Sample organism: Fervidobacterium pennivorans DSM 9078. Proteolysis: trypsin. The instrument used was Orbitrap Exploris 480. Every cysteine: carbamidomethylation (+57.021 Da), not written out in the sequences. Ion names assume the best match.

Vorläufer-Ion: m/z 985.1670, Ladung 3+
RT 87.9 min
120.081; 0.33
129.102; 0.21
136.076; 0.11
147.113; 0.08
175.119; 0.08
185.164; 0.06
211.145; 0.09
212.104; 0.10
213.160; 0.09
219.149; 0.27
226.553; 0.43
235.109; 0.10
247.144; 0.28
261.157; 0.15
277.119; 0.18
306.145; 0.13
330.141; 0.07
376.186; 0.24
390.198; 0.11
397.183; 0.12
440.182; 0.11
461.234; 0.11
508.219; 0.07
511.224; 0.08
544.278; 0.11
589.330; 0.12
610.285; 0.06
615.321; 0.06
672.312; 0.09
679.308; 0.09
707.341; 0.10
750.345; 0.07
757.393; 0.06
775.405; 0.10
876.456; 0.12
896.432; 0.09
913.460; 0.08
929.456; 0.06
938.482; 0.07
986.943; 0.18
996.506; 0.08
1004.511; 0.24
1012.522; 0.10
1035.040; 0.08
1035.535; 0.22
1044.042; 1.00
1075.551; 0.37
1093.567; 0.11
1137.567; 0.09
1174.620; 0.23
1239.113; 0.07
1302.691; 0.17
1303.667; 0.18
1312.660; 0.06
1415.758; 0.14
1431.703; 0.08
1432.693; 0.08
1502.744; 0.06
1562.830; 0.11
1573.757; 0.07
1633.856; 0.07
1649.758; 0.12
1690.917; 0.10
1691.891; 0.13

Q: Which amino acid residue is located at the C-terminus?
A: Residue: lysine (K).

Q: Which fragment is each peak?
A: 147.113: y1 +K | 261.157: y3 +GG | 390.198: y4 +E | 461.234: y5 +A | 589.330: y6 +K | 775.405: y7 +W | 876.456: y8 +T | 1004.511: y10 +GA | 1075.551: y11 +A | 1174.620: y12 +V | 1302.691: y13 +Q | 1415.758: y14 +L | 1562.830: y15 +F | 1633.856: y16 +A | 938.482: y19++ +GQG | 1044.042: y21++ +PN | 1093.567: y22++ +V | 247.144: b2 +VF | 376.186: b3 +E | 610.285: b5 +YA | 129.102: y1-H2O | 757.393: y7-H2O | 1035.040: y21-H2O++ | 1035.535: y21-NH3++ | 750.345: b7-H2O | 219.149: a2 | 212.104: int(PN) | 235.109: int(YA) | 277.119: int(FE) | 306.145: int(YAA) | 397.183: int(PNGQ) | 440.182: int(FEY) | 120.081: imm(F) | 136.076: imm(Y)

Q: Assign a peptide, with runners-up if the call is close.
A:
  VFEYAASVPNGQGAFLQVAGATWKAEGGK (prob. 0.99)

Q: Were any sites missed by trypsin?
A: 1 found, after K24.

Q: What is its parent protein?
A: 5'-nucleotidase/2',3'-cyclic phosphodiesterase-like hydrolase (Ferpe_0915, H9UBY3), residues 405 to 433.

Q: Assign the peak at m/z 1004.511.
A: m/z 1004.511 is due to y10, that is, the last 10 residues (GATWKAEGGK), charge 1+.

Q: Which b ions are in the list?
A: b2, b3 and b5.